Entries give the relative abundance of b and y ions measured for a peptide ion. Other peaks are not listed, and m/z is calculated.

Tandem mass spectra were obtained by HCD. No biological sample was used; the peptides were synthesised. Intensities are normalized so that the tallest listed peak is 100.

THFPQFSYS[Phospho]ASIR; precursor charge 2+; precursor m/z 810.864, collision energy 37
175.119	15	y1
239.114	100	b2
288.203	10	y2
386.182	55	b3
1235.546	4	y10

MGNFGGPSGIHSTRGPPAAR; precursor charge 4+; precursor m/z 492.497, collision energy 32
175.119	12	y1
189.069	19	b2
242.145	5	y7+++
303.112	28	b3
350.525	11	y10+++
388.220	2	y11+++
407.227	5	y12+++
413.238	4	y8++
414.246	4	y4
436.237	5	y13+++
450.181	3	b4
456.754	25	y9++
468.588	80	y14+++
487.595	46	y15+++
506.603	44	y16+++
511.299	3	y5
525.284	64	y10++
555.625	14	y17+++
564.224	2	b6
568.320	9	y6
581.826	18	y11++
610.336	56	y12++
653.852	78	y13++
702.379	66	y14++
730.889	51	y15++
759.400	100	y16++
832.934	11	y17++

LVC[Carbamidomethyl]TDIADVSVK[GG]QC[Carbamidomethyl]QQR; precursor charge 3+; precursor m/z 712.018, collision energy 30
175.119	16	y1
213.160	41	b2
303.178	15	y2
373.190	18	b3
431.236	14	y3
474.238	2	b4
481.235	24	y6++
530.769	12	y7++
574.285	15	y8++
589.265	9	b5
591.267	48	y4
623.820	11	y9++
681.333	11	y10++
716.852	23	y11++
719.325	75	y5
773.386	10	b7
830.907	13	y13++
881.431	13	y14++
888.413	5	b8
961.463	100	y6
1060.532	29	y7
1147.564	76	y8
1246.632	17	y9
1361.659	22	y10
1432.696	24	y11
1545.780	3	y12